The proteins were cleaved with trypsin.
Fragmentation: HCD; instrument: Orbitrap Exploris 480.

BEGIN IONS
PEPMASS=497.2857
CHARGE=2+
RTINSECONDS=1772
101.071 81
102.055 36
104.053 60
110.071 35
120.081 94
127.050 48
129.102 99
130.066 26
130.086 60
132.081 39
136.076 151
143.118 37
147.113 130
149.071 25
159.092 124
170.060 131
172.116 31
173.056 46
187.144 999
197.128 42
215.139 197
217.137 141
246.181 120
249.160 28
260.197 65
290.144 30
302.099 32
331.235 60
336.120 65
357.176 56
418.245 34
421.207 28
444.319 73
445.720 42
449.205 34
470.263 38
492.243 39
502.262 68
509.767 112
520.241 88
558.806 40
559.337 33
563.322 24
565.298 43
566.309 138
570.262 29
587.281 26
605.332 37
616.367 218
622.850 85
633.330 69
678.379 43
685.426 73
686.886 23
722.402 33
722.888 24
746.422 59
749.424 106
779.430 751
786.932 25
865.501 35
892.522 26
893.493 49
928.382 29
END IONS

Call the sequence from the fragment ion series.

Since the precursor at m/z 497.2857 has charge 2+, its neutral mass is 992.557 Da.

With water plus a proton (19.018) as the starting point, the y ladder from the C-terminus reads:
y1 147.113: +128.095 = K
y2 260.197: +113.084 = L/I
y3 331.235: +71.038 = A
y4 444.319: +113.084 = L/I
y6 616.367: +172.048 = a gap that could be D + G
y7 779.430: +163.063 = Y
y8 892.522: +113.092 = L/I
Delta mass, final y ion to intact peptide (MH+): 101.04 = T

These singly charged ions give only part of the sequence: TLY<gap 172.048>LALK. L stands for leucine or isoleucine, which have the same mass.

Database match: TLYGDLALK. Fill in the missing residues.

GD weighs 172.048, for the gap of 172.048.
Total: 992.554 Da calculated, 992.557 Da from the precursor.

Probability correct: 99%
Explained peaks:
129.102 y1-H2O
130.086 y1-NH3
136.076 imm Y
147.113 y1
173.056 int GD
187.144 a2
197.128 b2-H2O
215.139 b2
260.197 y2
331.235 y3
336.120 int YGD
357.176 int GDLA
444.319 y4
449.205 int LYGD
616.367 y6
779.430 y7
892.522 y8